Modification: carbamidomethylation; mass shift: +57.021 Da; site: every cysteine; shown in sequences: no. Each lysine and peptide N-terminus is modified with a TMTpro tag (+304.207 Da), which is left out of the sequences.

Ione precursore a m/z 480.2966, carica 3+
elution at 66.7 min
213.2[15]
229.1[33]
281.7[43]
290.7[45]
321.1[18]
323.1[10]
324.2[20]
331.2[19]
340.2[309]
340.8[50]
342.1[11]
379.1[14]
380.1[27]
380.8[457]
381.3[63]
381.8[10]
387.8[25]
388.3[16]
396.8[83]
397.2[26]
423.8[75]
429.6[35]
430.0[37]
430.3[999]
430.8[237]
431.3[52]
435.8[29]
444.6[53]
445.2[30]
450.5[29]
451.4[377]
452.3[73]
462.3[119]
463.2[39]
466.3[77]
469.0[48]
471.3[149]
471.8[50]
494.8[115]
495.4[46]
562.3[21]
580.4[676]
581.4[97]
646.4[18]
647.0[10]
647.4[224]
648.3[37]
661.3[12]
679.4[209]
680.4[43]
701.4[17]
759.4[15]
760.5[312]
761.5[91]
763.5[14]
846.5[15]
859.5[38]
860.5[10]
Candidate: DNILVEK
How sure: 0.99
Molecular formula: C52[13C]14H113N11[15N]4O19
Theoretical neutral mass: 1437.8688 Da
Mass error: -0.6 ppm
Explained intensity: 72%
Cleavages seen: 4 of 6
From protein: Putative secreted protein (KY5_2989, A0A291Q938)
Position in protein: 187-193
Species: Streptomyces formicae
Neutral mass: 1437.868 Da
Ion assignments: 451.4: y1 +K, 580.4: y2 +E, 290.7: y2^2, 679.4: y3 +V, 340.2: y3^2, 396.8: y4^2 +L, 647.4: b3 +DNI, 760.5: b4 +L, 380.8: b4^2, 859.5: b5 +V, 430.3: b5^2, 494.8: b6^2 +E, 562.3: y2-18, 452.3: y1 iso1, 581.4: y2 iso1, 648.3: b3 iso1, 680.4: y3 iso1, 761.5: b4 iso1, 860.5: b5 iso1

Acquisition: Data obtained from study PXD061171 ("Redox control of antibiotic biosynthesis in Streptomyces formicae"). Sample: Streptomyces formicae. Conditions of this sample: material: whole-cell biomass; medium: SFM agar; time: 5 days growth. For digestion, trypsin was used. Which instrument and fragmentation? Orbitrap Eclipse and CID. Expect fragment mass errors of up to 0.5 m/z.